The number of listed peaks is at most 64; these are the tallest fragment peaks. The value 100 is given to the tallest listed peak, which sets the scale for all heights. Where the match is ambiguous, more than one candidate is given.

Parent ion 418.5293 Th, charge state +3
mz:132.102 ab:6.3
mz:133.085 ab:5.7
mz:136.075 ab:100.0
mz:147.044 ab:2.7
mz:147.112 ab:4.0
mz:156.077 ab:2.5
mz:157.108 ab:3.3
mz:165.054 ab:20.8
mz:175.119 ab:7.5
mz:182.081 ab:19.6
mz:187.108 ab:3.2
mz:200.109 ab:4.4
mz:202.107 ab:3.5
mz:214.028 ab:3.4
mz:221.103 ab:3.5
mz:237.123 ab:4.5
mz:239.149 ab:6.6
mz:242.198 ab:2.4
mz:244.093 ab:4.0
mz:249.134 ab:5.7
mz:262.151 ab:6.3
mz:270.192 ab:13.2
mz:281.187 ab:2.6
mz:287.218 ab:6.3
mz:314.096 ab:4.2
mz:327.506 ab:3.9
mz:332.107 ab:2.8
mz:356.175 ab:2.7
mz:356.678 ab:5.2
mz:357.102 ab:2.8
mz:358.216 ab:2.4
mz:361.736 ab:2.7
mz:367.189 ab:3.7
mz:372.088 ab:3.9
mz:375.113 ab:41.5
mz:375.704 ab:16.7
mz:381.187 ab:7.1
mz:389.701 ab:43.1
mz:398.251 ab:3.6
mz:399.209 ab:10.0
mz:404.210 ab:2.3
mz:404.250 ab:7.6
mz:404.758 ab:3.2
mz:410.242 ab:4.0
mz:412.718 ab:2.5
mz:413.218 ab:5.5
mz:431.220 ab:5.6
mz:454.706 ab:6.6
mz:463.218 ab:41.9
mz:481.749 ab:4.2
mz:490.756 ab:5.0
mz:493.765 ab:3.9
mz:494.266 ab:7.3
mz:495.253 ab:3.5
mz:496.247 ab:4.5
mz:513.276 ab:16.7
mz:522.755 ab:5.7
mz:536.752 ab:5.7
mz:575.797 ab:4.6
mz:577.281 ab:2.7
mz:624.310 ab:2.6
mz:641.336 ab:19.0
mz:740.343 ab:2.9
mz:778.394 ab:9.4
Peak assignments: [(136.075, "imm Y"), (182.081, "y1"), (242.198, "a2"), (244.093, "internal QD"), (270.192, "b2"), (381.187, "b6-NH3²⁺"), (389.701, "b6²⁺"), (398.251, "b3"), (454.706, "b7-NH3²⁺"), (463.218, "b7²⁺"), (496.247, "b4-NH3"), (513.276, "b4"), (536.752, "b8²⁺"), (624.310, "b5-NH3"), (641.336, "b5"), (778.394, "b6")]
Peptide candidates:
1. RLQDQHM[Oxidation]FY, probability 99%
Modifications: oxidation on M7; Chemical formula: C55H80N16O16S; Precursor error: +0.1 ppm; Matched intensity: 52%; Bond coverage: 7 of 8; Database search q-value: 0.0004; Taxon: Homo sapiens; Order not shown by the fragments: R1-L2

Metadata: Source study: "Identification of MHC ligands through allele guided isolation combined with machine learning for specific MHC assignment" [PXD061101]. The material is from Homo sapiens. The study tests how the acetonitrile concentration used to elute MHC class I ligands from C18 cartridges changes which ligands are recovered, including modified peptides and allele-specific ligands. Immunoprecipitated MHC eluates from one cell line lysate were split and eluted with 5%, 20%, 35%, 50% acetonitrile or a sequential mix. The data also support a new MHC class I ligand prediction algorithm. Sample details: strain: LP-1; material: cell line MHC class I immunopeptides; extract: 20% acetonitrile C18 elution. Data were acquired on peptides that had not been treated with a protease. Spectra were recorded on Q Exactive using HCD fragmentation.